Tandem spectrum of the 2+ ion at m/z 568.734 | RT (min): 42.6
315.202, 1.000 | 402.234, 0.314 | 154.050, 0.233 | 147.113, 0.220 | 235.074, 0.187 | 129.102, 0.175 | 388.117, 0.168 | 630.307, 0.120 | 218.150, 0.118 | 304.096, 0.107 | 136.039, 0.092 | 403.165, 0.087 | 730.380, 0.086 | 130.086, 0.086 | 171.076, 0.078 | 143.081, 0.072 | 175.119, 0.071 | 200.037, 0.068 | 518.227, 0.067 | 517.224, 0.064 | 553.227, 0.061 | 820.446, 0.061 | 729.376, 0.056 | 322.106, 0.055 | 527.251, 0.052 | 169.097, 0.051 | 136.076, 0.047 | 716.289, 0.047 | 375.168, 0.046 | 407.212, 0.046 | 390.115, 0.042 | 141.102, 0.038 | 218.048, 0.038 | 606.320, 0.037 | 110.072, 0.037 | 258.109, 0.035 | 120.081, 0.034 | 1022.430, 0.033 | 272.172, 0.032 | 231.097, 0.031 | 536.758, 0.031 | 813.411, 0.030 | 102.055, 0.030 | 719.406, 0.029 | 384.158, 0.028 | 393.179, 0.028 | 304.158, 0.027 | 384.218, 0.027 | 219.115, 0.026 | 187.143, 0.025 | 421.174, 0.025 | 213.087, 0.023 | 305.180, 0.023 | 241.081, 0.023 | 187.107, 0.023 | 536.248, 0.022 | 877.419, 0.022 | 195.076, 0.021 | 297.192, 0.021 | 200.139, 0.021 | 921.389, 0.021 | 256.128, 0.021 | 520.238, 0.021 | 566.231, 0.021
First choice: SM(ox)SVYC(triox)SPAK [0.90]
Modified residues: oxidation on M2 and trioxidation on C6; Elemental formula: C45H73N11O19S2; Explained intensity: 59%; Cleavages seen: 8 of 9; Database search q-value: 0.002; Species: Mus musculus; Observed mass: 1135.453 Da; Order not fixed by the main ion series: S1-M2
Assigned peaks: y1-H2O at 129.102 | y1-NH3 at 130.086 | imm Y at 136.076 | internal PA-CO at 141.102 | y1 at 147.113 | internal PA at 169.097 | b2-CH4SO at 171.076 | internal SV at 187.107 | y2-H2O at 200.139 | y2 at 218.150 | b2 at 235.074 | internal SPA at 256.128 | b3-CH4SO at 258.109 | y3-H2O at 297.192 | b3-H2O at 304.096 | y3 at 315.202 | b3 at 322.106 | a4 at 393.179 | y4 at 402.234 | b4-H2O at 403.165 | b4 at 421.174 | b5-CH4SO at 520.238 | y5 at 553.227 | b5-H2O at 566.231 | y6 at 716.289

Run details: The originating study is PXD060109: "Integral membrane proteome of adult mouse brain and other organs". Sampled organism(s): Mus musculus. Sample conditions: genotype: wild type; material: skeletal muscle; extract: integral membrane fraction (carbonate-extracted); time: adult. Digestion of the proteins employed trypsin.